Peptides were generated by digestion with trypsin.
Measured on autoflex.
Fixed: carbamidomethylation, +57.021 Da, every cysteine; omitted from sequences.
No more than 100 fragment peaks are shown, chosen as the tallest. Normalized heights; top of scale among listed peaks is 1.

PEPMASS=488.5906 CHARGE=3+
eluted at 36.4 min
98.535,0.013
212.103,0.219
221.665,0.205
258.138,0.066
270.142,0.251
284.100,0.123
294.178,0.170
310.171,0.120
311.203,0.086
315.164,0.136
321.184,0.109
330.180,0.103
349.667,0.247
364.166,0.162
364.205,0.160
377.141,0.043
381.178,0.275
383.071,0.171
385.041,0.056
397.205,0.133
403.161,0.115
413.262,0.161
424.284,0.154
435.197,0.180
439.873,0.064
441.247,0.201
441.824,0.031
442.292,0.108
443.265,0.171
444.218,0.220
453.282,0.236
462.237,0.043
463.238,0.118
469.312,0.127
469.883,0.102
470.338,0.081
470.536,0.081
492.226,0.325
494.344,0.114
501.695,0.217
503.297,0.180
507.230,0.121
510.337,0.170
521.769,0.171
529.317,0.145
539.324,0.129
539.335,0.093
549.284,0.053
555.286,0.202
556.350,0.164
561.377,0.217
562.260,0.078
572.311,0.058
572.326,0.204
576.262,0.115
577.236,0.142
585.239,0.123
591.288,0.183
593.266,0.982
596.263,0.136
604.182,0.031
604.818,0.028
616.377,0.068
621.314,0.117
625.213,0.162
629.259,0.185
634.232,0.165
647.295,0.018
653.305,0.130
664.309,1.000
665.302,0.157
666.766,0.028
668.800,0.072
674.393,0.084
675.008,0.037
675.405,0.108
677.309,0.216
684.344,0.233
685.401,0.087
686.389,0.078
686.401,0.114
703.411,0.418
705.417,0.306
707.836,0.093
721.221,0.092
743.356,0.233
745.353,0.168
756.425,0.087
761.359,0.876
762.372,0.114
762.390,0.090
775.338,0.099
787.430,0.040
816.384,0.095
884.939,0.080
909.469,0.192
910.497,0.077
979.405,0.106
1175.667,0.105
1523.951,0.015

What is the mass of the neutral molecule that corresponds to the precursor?
Neutral mass = 3 × (m/z − 1.00728) = 1462.750 Da.

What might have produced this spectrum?
KLNISFPATGCQK (0.99)

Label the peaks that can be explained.
- y6, 664.309
- y5, 593.266
- y7, 761.359
- b6, 703.411
- y4, 492.226
- y7++, 381.178
- internal PAT, 270.142
- y7-H2O, 743.356
- y3, 435.197
- b5, 556.350
- internal NIS, 315.164
- b5-NH3, 539.324
- b4, 469.312
- b6-H2O, 685.401
- b6-NH3, 686.389
- internal NISF, 462.237
- y6-NH3, 647.295

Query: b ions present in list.
b4, b5 and b6.